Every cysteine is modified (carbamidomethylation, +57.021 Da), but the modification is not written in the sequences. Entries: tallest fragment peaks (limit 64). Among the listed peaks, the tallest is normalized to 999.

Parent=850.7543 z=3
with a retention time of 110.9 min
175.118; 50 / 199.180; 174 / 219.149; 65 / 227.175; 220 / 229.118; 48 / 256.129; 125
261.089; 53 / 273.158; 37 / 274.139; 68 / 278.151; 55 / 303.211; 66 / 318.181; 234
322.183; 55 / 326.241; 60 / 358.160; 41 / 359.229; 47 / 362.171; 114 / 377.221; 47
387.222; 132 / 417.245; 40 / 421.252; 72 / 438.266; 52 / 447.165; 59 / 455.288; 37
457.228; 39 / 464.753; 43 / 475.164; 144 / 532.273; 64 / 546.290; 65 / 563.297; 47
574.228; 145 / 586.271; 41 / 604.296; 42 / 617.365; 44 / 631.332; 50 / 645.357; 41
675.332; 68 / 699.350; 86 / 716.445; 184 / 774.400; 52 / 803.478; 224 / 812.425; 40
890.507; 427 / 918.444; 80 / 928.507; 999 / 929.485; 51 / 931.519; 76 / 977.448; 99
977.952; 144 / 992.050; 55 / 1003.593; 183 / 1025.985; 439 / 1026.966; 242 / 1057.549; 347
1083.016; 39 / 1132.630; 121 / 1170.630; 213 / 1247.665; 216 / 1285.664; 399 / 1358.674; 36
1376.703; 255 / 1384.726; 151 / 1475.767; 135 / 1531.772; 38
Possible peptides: {"SSVIIPPPDYLECLTMGATSDKR": 0.90}
Modified residues: only the fixed ones
Calculated monoisotopic mass: 2549.2506 Da
Mass error: -3.7 ppm
Share of listed intensity explained: 14%
Bonds covered: 6 of 22
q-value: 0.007
Peak labels:
| m/z | ion |
|---|---|
| 175.12 | y1 |
| 303.21 | y2 |
| 977.45 | y17++ |
| 1025.99 | y18++ |
| 274.14 | b3 |
| 387.22 | b4 |
| 256.13 | b3-H2O |
| 359.23 | a4 |
| 977.95 | y17++ 13C |
Probable co-eluting peptide: ILVEDELSSPVVVFR, 2+, precursor 851.47. Ions: b2 227.18, y2 322.18, b3 326.24, y3 421.25, b6 699.35, y6 716.45, y7 803.48, y8 890.51, y9 1003.59, y10 1132.63, y12 1376.70, y13 1475.77

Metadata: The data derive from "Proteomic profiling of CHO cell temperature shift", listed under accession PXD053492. The biological material was derived from Cricetulus griseus. The study asks how lowering culture temperature changes the proteome of a monoclonal antibody-producing CHO-K1 cell line. Shake-flask cultures were grown at 37 °C, and after 48 h some flasks were shifted to 31 °C while the others stayed at 37 °C. Cells were sampled for label-free LC-MS/MS proteomics. Proteolytic enzyme: trypsin. Instrument used: Orbitrap Eclipse. Fragmentation used: HCD.